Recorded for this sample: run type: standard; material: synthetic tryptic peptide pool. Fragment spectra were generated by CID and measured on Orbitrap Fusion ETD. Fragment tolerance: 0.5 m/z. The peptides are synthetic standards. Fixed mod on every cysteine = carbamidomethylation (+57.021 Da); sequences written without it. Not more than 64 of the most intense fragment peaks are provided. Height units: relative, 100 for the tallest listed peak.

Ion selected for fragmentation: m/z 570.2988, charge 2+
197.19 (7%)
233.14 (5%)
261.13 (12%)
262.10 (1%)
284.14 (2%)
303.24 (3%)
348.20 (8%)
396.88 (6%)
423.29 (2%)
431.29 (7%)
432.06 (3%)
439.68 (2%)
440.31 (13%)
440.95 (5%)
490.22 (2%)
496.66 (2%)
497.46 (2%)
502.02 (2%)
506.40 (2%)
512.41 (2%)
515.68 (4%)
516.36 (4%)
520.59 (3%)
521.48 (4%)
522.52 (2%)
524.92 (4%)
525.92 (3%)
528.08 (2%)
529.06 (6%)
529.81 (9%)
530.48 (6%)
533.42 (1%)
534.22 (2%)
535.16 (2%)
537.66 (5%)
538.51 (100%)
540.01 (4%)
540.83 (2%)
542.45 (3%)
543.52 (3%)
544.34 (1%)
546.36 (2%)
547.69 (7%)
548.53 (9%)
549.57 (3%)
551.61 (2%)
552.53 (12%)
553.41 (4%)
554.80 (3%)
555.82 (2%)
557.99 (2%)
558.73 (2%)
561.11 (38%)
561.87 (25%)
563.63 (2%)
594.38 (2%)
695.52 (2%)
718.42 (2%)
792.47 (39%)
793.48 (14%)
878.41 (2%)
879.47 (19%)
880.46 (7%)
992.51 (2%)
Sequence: M(+15.99)LSPTYKQR
Assignment confidence: 99%
Molecular formula: C49H82N14O15S
Calculated monoisotopic mass: 1138.5805 Da
Precursor error: +2.3 ppm
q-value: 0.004
Neutral mass: 1138.583 Da
Fragment ions: 233.14 (a2), 261.13 (b2), 303.24 (y2), 348.20 (b3), 396.88 (y6 2+), 431.29 (y3), 440.31 (y7 2+), 546.36 (b5), 561.11 (prec-H2O 2+), 594.38 (y4), 792.47 (y6), 793.48 (y6 isotope), 879.47 (y7), 880.46 (y7 isotope)